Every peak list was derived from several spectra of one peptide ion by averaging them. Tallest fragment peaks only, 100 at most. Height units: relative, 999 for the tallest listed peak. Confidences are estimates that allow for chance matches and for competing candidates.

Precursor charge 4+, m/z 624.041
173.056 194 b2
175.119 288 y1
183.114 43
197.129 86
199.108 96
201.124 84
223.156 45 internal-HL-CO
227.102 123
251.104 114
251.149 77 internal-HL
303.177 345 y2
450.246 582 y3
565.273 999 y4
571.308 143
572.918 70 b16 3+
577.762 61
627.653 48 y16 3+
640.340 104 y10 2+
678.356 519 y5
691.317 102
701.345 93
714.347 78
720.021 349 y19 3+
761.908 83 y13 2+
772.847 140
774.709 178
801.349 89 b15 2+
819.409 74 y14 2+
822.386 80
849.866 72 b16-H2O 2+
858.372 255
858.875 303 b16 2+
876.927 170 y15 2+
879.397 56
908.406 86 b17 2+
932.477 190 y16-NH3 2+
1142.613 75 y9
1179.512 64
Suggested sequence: GDYGGYKDDSGVHHLN[+0.9840]VLDFQR (prob. 99%)
Elemental formula: C109H157N31O37
Matched intensity: 73%
Residues the ladder does not order: G1-D2, G4-Y6, S10-V12, H14-L15

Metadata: The sample was prepared from Escherichia coli. The spectra were recorded with HCD fragmentation.